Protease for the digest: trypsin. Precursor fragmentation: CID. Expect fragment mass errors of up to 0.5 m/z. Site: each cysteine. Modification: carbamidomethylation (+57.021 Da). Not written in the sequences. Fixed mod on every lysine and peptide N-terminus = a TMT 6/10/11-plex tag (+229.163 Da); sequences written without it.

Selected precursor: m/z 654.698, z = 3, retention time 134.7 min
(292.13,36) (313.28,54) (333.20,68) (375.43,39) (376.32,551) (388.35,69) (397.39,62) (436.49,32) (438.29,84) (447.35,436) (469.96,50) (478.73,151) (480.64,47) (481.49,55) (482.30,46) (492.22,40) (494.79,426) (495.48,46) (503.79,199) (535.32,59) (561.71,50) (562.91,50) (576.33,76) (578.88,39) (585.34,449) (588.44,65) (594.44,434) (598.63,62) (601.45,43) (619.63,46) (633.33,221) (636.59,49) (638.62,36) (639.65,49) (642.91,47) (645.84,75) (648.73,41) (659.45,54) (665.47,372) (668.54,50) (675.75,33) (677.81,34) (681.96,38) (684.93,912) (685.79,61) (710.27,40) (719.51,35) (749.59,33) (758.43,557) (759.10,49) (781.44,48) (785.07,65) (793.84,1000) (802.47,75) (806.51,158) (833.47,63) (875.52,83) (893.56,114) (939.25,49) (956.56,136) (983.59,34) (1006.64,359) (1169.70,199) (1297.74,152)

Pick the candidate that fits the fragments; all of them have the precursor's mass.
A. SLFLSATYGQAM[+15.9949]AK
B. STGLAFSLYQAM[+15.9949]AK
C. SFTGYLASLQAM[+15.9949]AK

Best fit: B

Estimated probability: 99%
Assignments:
m/z 793.84: b13++
m/z 684.93: b11++
m/z 758.43: b12++
m/z 376.32: y1
m/z 585.34: b9++
m/z 447.35: y2 or a3
m/z 594.44: y3
m/z 494.79: b8-H2O++
m/z 665.47: y4
m/z 1006.64: b8
m/z 503.79: b8++
m/z 1169.70: b9
m/z 806.51: b6
m/z 1297.74: b10
m/z 478.73: y6++
m/z 956.56: y6
m/z 893.56: b7
m/z 438.29: b7-H2O++
m/z 875.52: b7-H2O
m/z 333.20: y4++
m/z 588.44: b4
m/z 397.39: y5++
m/z 535.32: y7++
m/z 659.45: b5
m/z 578.88: y8++